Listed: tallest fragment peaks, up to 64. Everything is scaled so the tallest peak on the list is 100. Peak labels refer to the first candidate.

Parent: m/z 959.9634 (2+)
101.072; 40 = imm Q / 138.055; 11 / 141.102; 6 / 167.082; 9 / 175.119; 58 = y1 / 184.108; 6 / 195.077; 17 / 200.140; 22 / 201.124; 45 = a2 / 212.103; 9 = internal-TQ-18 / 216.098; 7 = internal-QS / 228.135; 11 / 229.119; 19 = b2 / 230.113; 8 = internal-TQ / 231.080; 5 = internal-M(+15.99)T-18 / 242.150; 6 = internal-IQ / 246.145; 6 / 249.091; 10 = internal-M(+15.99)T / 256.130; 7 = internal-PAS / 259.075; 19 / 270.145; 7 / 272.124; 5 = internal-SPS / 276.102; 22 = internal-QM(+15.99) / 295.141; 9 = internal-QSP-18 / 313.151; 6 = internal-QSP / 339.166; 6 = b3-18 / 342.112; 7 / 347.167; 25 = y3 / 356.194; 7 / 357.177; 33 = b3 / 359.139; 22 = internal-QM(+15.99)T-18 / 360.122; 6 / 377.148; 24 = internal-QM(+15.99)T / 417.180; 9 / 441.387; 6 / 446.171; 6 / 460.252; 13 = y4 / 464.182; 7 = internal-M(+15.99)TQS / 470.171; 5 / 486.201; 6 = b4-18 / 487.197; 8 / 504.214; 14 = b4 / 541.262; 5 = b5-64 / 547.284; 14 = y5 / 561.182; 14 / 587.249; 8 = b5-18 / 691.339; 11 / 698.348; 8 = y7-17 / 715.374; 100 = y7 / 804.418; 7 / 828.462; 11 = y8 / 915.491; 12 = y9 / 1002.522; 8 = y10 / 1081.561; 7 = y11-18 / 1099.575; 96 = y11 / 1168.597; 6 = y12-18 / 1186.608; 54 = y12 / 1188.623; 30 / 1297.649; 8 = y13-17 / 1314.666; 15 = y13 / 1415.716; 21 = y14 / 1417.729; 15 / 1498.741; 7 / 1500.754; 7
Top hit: DIQM(+15.99)TQSPSSLPASLGDR
Posterior probability: 0.99
Matched intensity: 75%
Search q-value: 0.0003
Measured neutral mass: 1917.912 Da
Termini: one end was not made by the enzyme
Stretches of unproven order: D1-I2, P12-A13, G16-D17

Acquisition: The material is from Rattus norvegicus. Conditions of this sample: method: nanoLC-MS/MS, data-dependent acquisition, label-free. Enzymatic digestion was performed using trypsin.